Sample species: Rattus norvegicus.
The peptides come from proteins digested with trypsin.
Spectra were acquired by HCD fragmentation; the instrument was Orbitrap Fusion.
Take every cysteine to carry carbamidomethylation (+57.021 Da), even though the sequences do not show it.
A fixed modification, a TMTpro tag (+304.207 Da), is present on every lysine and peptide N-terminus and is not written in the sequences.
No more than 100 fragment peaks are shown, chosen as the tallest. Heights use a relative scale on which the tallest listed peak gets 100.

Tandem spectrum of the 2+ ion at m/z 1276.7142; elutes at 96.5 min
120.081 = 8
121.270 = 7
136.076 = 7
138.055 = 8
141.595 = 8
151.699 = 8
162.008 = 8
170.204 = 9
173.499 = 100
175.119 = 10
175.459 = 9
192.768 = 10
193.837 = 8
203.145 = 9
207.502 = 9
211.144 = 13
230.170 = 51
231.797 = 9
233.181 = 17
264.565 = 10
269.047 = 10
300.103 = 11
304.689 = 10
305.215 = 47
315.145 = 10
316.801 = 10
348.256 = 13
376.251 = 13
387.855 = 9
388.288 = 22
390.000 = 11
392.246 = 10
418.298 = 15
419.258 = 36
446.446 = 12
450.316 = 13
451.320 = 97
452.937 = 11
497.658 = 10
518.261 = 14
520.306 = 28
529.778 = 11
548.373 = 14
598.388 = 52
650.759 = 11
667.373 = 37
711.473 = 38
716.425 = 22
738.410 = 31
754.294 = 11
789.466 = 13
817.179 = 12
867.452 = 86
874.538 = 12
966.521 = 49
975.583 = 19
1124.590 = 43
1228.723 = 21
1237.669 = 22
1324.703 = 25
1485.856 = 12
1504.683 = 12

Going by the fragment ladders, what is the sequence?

The precursor has m/z 1276.7142 and charge 2+, which gives a neutral mass of 2551.414 Da.

y series (read from the C-terminus; start 19.018, water plus a proton):
y1 451.320: +432.302 = K(+304.21)
y2 598.388: +147.068 = F
y3 711.473: +113.085 = L/I
y4 874.538: +163.065 = Y
y5 975.583: +101.045 = T
y? 1228.723: +253.140 = a gap, perhaps P + R
y? 1485.856: +257.133 = a gap, perhaps A + W, or R + T
From the last y ion up to MH+: 1066.57 = a gap that this step does not resolve

b-ion series, N-terminus onward, starting at 1.007 (a proton):
b1 419.258: +418.251 = N with the terminal +304.21
b2 520.306: +101.048 = T
b3 667.373: +147.067 = F
b4 738.410: +71.037 = A
b5 867.452: +129.042 = E
b6 966.521: +99.069 = V
b8 1124.590: +158.069 = a gap, perhaps A + S, or G + T
b9 1237.669: +113.079 = L/I
b10 1324.703: +87.034 = S

Between the cleavages of b 966.521 and y 1485.856, by the precursor mass: 101.05 = T
Between the cleavages of b 1124.590 and y 1485.856, by the precursor mass: 57.02 = G

What the steps support is NTFAEVTGLS{253.140}TYLFK; they leave the rest open. L stands for leucine or isoleucine, which have the same mass.

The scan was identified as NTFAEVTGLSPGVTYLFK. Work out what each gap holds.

Gap 253.140 -> PGV (253.143)
Total: 2551.418 Da calculated, 2551.414 Da from the precursor.

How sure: confident, 99%
Labelled peaks: 451.320 [y1+], 867.452 [b5+], 598.388 [y2+], 966.521 [b6+], 305.215 [cleaved tag], 1124.590 [b8+], 711.473 [y3+], 667.373 [b3+], 419.258 [b1+], 738.410 [b4+], 520.306 [b2+], 1324.703 [b10+], 1237.669 [b9+], 1228.723 [y8+], 975.583 [y5+], 518.261 [internal PGVTY], 1485.856 [y11+], 874.538 [y4+], 120.081 [immonium F], 136.076 [immonium Y]